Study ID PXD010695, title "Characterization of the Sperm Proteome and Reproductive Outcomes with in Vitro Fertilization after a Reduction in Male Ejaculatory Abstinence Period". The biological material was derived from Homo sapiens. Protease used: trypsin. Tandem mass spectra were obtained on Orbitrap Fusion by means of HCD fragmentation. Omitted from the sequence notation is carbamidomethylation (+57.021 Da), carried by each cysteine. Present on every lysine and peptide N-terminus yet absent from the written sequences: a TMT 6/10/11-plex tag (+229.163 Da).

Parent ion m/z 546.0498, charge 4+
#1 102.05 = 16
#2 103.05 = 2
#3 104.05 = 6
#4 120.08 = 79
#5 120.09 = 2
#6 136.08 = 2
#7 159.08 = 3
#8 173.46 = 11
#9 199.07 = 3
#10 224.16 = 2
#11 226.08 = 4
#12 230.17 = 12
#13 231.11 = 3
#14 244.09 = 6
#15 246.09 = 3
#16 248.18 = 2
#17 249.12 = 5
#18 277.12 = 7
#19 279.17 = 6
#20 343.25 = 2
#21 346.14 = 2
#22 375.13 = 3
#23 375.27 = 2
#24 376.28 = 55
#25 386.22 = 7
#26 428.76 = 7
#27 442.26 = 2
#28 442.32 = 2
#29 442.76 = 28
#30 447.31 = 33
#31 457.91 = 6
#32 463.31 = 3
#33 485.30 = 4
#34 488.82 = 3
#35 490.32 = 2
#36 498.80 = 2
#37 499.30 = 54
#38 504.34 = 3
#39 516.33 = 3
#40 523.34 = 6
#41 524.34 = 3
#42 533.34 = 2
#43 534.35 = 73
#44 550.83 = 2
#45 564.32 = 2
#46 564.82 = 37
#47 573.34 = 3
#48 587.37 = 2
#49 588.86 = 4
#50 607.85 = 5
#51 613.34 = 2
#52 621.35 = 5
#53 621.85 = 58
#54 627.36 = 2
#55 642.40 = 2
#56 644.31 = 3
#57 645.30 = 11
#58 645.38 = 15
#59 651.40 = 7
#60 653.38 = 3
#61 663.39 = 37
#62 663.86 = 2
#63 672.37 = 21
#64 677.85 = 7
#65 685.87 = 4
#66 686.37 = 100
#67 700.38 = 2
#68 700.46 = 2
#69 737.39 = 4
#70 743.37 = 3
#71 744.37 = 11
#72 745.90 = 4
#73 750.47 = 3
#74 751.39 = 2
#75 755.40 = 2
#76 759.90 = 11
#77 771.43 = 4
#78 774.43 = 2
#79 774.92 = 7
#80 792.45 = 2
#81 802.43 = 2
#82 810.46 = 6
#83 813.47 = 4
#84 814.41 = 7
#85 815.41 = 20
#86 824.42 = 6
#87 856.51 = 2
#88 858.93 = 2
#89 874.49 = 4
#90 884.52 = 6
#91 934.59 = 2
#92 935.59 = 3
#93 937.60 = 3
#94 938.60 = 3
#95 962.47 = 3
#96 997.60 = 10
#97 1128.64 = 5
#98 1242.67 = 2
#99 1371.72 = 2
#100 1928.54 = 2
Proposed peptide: RGEAQLLMNEFESAK
Estimated probability: 99%
Mods: only the fixed ones | Elemental formula: C89[13C]8H159N23[15N]2O29S | Calculated mass: 2180.1665 Da | Precursor error: +1.6 ppm | Matched intensity: 74% | From protein: Peptidyl-prolyl cis-trans isomerase FKBP5 (FKBP5, Q13451) | Species: Homo sapiens | Order not fixed by the main ion series: R1-Q5
Interpreted peaks: b10(2+) (686.37) | immonium F (120.08) | y3 (534.35) | b9(2+) (621.85) | y1 (376.28) | b7(2+) (499.30) | y4 (663.39) | b8(2+) (564.82) | y2 (447.31) | b6(2+) (442.76) | immonium E (102.05) | y4-H2O (645.38) | tag ion (230.17) | b11(2+) (759.90) | b7 (997.60) | b10-NH3(2+) (677.85) | EF internal (277.12) | b5(2+) (386.22) | b6 (884.52) | y5 (810.46) | NE internal (244.09) | immonium M (104.05) | b12(2+) (824.42) | EF-CO internal (249.12) | b8 (1128.64) | NE-H2O internal (226.08) | b5 (771.43) | MN internal (246.09) | y3-H2O (516.33) | SA internal (159.08) | MNE internal (375.13) | b13-H2O(2+) (858.93) | y2(2+) (224.16) | b11-NH3(2+) (751.39) | y5-H2O (792.45) | b10 (1371.72) | b9 (1242.67)